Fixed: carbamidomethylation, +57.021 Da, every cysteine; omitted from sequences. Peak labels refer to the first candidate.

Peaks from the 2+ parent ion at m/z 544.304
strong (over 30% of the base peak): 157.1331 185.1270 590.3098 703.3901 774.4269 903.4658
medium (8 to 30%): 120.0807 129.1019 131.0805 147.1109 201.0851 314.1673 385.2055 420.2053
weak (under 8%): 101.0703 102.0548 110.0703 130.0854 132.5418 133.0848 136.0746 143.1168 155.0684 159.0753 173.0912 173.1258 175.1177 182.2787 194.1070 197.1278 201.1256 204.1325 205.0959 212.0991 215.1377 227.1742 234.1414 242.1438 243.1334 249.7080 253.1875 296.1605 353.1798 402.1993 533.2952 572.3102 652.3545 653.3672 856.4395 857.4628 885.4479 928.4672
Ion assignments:
y(1) +K	147.1109
y(4) +GSE	420.2053
y(5) +L	533.2952
y(6) +G	590.3098
y(7) +L	703.3901
y(8) +A	774.4269
y(9) +Q(deam)	903.4658
b(2) +AL	185.1270
b(3) +Q(deam)	314.1673
b(4) +A	385.2055
y(1)-H2O	129.1019
y(1)-NH3	130.0854
y(4)-H2O	402.1993
y(9)-H2O	885.4479
b(3)-H2O	296.1605
a(2)	157.1331
int. Q(deam)A-CO	173.0912
int. Q(deam)A	201.0851
int. LQ(deam)-CO	215.1377
int. LQ(deam)	243.1334
imm(E)	102.0548
Top candidate: ALQ(deam)ALGLGSEK
Confidence: high
Modified residues: deamidation on Q3; Calculated mass: 1086.5921 Da; Share of listed intensity explained: 77%; Species: Bacillus subtilis; Observed mass: 1086.593 Da; Residues the ladder does not order: A1-L2, G8-E10

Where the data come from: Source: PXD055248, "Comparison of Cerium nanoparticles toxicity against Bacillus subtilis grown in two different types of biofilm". Origin (species): Bacillus subtilis. Sample conditions: strain: NCIB3610. Cleavage enzyme: trypsin. The data come from Q Exactive.